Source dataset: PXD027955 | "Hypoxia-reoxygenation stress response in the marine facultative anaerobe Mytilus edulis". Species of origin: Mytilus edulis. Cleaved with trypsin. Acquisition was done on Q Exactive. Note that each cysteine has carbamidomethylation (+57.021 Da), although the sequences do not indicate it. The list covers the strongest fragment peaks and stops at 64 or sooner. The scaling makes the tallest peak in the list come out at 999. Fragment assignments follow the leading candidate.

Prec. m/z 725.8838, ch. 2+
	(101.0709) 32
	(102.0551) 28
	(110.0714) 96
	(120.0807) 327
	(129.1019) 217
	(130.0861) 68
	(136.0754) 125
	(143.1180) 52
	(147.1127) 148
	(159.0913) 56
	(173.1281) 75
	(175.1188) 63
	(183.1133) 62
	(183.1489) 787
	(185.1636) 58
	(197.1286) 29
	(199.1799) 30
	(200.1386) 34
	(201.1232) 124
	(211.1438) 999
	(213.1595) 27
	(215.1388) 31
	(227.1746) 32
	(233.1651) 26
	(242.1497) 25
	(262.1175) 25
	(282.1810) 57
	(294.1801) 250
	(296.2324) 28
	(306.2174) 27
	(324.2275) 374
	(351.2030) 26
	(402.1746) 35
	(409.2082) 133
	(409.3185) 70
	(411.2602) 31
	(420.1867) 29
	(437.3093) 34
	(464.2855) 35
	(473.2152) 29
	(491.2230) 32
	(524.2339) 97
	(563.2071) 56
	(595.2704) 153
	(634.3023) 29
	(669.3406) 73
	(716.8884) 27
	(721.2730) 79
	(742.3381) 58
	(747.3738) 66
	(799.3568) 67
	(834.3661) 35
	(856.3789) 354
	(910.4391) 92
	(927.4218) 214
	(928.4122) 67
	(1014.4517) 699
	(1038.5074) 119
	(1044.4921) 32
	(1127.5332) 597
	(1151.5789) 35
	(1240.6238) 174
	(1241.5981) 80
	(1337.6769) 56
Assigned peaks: y1 +K 147.1127; y2 +F 294.1801; y3 +D 409.2082; y4 +D 524.2339; y5 +A 595.2704; y6 +F 742.3381; y7 +G 799.3568; y8 +G 856.3789; y9 +A 927.4218; y10 +S 1014.4517; y11 +I 1127.5332; y12 +I 1240.6238; y13 +P 1337.6769; y13^2 669.3406; b2 +IP 211.1438; b3 +I 324.2275; b4 +I 437.3093; y1-H2O 129.1019; y1-NH3 130.0861; y8-NH3^2 420.1867; b3-H2O 306.2174; a2 183.1489; a3 296.2324; a4 409.3185; int IS-CO 173.1281; int IS-H2O 183.1133; int II-CO 199.1799; int IS 201.1232; int II 227.1746; int GGF 262.1175; int PIIS 411.2602; Imm-F 120.0807
Shortlist:
  IPIISAGGFADDFK - 99%
Mods: none; Formula: C68H103N15O20; Calculated monoisotopic mass: 1449.7504 Da; From protein: Receptor ligand binding region domain-containing protein (MEDL_33540, A0A8S3SN18); Position in protein: 88-101; Precursor neutral mass: 1449.753 Da; Order taken from the database: none